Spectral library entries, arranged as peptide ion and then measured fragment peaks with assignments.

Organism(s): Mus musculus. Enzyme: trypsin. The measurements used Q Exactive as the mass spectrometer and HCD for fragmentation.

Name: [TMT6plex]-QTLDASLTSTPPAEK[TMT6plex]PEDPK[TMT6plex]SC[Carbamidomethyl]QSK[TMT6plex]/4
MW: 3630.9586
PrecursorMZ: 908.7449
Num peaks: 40
171.077 2
230.170 49 tag ion
256.092 3
266.149 3 PPA internal
358.229 8 b1
376.275 10 y1
386.260 2
414.227 5
423.231 3
459.277 9 b2
572.362 9 b3
638.365 5 y7-NH3(2+)
646.371 11
646.873 100 y7(2+)
687.387 30 b4
699.387 7 K[TMT6plex]PED internal
704.391 2 y8(2+)
752.450 9 PPAEK[TMT6plex] internal
758.423 14 b5
795.775 12 y15(3+)
817.435 6 y10(2+)
827.446 18 b6-H2O
838.428 8 y5
845.455 25 b6
888.465 2
899.471 3
940.527 6 b7-H2O
958.547 9 b7
996.521 6
1093.574 23
1096.599 3
1117.594 2
1135.614 6 y14-H2O(2+)
1136.611 7
1137.621 9
1145.129 3
1171.117 11
1193.154 10 y15(2+)
1229.653 6 b10-H2O
1292.744 16 y7
Confidence: high, 99%